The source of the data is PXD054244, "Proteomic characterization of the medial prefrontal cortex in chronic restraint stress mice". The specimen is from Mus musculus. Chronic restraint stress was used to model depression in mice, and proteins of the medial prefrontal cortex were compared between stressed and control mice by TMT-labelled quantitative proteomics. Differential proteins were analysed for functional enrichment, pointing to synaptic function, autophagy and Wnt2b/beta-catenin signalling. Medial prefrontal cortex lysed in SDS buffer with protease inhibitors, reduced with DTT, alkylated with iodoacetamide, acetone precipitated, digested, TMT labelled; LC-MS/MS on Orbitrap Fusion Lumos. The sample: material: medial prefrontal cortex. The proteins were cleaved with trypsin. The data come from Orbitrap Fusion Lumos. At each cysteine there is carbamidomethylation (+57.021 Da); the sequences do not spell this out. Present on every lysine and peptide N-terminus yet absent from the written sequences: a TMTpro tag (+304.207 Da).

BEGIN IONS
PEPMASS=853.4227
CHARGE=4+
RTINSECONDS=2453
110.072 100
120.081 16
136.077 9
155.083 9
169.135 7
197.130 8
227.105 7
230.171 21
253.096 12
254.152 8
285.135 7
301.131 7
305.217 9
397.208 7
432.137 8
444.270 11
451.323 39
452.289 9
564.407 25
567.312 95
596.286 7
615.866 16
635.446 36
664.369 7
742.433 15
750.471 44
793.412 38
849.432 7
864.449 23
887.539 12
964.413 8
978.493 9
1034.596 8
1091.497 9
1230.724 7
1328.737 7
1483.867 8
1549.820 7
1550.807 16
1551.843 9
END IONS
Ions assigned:
  451.323 y1 +K
  564.407 y2 +L
  635.446 y3 +A
  750.471 y4 +D
  887.539 y5 +H
  444.270 y5 2+
  1034.596 y6 +F
  1230.724 y8 +PV
  615.866 y8 2+
  1483.867 y11 +PGV
  742.433 y11 2+
  452.289 b1 +F
  567.312 b2 +D
  664.369 b3 +P
  793.412 b4 +E
  864.449 b5 +A
  978.493 b6 +N
  964.413 b14 2+
  155.083 internal-PG
  169.135 internal-VP-CO
  197.130 internal-VP
  227.105 internal-PE
  253.096 internal-HD
  254.152 internal-PGV
  285.135 internal-FH
  301.131 internal-YH
  432.137 internal-NSDD
  596.286 internal-PVFHD
  110.072 immonium H
  120.081 immonium F
  136.077 immonium Y
  305.217 cleaved tag
Best hit: FDPEANSDDACTYHPGVPVFHDALK
Confidence: confident, 99%
Modified residues: only the fixed ones
Precursor error: +2.4 ppm
Cleavages seen: 14 of 24
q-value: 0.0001
Protein: Cysteine and histidine-rich domain-containing protein 1 (Chordc1, Q9D1P4)
Location: 14-38
Protein's organism: Mus musculus
Neutral mass: 3409.662 Da